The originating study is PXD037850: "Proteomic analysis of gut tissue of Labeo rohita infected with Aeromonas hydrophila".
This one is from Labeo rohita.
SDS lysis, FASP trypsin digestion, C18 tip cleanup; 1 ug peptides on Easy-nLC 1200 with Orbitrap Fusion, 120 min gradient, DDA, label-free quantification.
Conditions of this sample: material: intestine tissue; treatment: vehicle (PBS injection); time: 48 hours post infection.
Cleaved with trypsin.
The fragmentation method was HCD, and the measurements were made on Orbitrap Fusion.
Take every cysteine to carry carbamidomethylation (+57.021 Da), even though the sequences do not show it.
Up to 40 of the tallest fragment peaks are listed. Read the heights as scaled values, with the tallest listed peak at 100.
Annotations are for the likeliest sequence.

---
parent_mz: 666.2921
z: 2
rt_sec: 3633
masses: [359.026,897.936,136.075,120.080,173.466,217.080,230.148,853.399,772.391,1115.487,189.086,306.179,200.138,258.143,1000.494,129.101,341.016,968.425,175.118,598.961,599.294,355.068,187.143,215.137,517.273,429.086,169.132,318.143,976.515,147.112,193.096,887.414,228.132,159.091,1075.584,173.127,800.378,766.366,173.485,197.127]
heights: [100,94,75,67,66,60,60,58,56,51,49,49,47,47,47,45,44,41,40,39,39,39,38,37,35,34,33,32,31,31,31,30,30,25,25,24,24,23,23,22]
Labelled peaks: 120.080 -> imm(F), 175.118 -> y1, 189.086 -> a2, 217.080 -> b2, 766.366 -> y6, 853.399 -> y7, 968.425 -> y8, 1115.487 -> y9
First choice: SEFDSSEFEVR
Reliability: 99%
Formula: C57H82N14O23
Monoisotopic mass: 1330.5677 Da
Precursor error: +1.4 ppm
Bond coverage: 5 of 10
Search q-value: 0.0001
Measured neutral mass: 1330.570 Da